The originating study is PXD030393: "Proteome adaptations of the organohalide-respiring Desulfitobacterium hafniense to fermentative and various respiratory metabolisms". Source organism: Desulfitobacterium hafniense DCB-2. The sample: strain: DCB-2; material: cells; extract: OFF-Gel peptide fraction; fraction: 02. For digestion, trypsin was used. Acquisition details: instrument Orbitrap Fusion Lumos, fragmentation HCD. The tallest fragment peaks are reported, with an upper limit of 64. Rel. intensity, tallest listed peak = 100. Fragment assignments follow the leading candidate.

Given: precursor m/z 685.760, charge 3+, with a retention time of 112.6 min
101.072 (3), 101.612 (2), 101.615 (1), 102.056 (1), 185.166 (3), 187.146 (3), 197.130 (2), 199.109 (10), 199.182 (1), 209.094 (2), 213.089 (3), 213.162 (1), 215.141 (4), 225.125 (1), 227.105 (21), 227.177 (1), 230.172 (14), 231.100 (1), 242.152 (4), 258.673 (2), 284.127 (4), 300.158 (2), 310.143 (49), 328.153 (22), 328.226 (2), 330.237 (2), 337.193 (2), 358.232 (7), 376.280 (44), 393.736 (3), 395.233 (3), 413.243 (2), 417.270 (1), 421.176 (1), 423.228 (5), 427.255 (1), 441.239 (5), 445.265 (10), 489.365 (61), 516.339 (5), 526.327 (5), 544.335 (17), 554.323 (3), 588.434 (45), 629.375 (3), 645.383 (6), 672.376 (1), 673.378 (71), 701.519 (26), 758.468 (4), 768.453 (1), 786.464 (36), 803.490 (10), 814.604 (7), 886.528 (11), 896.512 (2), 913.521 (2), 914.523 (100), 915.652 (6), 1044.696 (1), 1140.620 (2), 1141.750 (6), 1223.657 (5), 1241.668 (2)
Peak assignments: imm Q at 101.07, imm E at 102.06, internal LV-CO at 185.17, internal TL-CO at 187.15, internal TL-H2O at 197.13, internal PE-CO at 199.11, internal LL-CO at 199.18, internal PE-H2O at 209.09, internal ET-H2O at 213.09, internal LV at 213.16, internal TL at 215.14, internal PE at 227.11, internal LL at 227.18, cleaved tag at 230.17, internal ET at 231.10, internal LQ at 242.15, internal PET-H2O at 310.14, internal PET at 328.15, internal TLL at 328.23, a1 at 330.24, b1 at 358.23, y1 at 376.28, a2 at 417.27, b2-H2O at 427.26, internal PETL at 441.24, b2 at 445.27, y2 at 489.37, a3 at 516.34, b3-H2O at 526.33, b3 at 544.34, internal PETLL at 554.32, y3 at 588.43, a4 at 645.38, b4 at 673.38, y4 at 701.52, a5 at 758.47, b5-H2O at 768.45, b5 at 786.46, y5 at 814.60, a6 at 886.53, b6-H2O at 896.51, b6 at 914.52, y6 at 915.65, y7 at 1044.70, b8 at 1140.62, y8 at 1141.75, b9-H2O at 1223.66, b9 at 1241.67
Best hit: (+229.16)-QSVELQPETLLVLK(+229.16), near certain, 99%
Matched intensity: 94%; Bonds covered: 13 of 13; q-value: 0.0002; Species: Desulfitobacterium hafniense; Measured neutral mass: 2054.258 Da